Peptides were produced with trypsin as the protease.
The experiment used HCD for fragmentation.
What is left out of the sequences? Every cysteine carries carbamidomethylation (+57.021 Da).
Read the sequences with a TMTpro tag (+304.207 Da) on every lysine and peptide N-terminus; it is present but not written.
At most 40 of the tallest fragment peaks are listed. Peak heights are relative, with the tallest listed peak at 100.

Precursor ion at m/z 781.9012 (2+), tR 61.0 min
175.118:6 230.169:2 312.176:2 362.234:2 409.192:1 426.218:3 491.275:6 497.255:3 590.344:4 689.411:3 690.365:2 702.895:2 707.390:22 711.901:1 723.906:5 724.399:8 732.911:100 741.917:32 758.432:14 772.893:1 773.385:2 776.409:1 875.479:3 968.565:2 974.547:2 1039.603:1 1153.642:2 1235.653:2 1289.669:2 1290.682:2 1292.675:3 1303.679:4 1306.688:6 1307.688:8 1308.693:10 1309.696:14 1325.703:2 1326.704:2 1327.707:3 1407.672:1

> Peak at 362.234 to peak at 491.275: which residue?
Between the peaks lies a gap of 129.041, matching glutamate (E), for which the residue mass is 129.043.

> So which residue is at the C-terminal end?
Arginine, symbol R.

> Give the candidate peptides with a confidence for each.
GEVVS(+79.97)PLANHR (confidence 99%)

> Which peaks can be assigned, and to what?
y1 175.118; y2 312.176; b1 362.234; y3-NH3 409.192; y3 426.218; b2 491.275; y4 497.255; b3 590.344; b4 689.411; y6-NH3 690.365; y6 707.390; prec-H3PO4²⁺ 732.911; b5-H3PO4 758.432; prec-H2O²⁺ 772.893; prec-NH3²⁺ 773.385; y7-H3PO4 776.409; y8-H3PO4 875.479; b7-H3PO4 968.565; y9-H3PO4 974.547; b8-H3PO4 1039.603; b9-H3PO4 1153.642

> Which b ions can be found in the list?
b1, b2, b3 and b4.

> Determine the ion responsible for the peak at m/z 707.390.
The peak at m/z 707.390 comes from y6, that is, the last 6 residues (PLANHR), charge 1+.

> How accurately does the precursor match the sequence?
The error is -3.8 ppm, given a calculated m/z of 781.9042.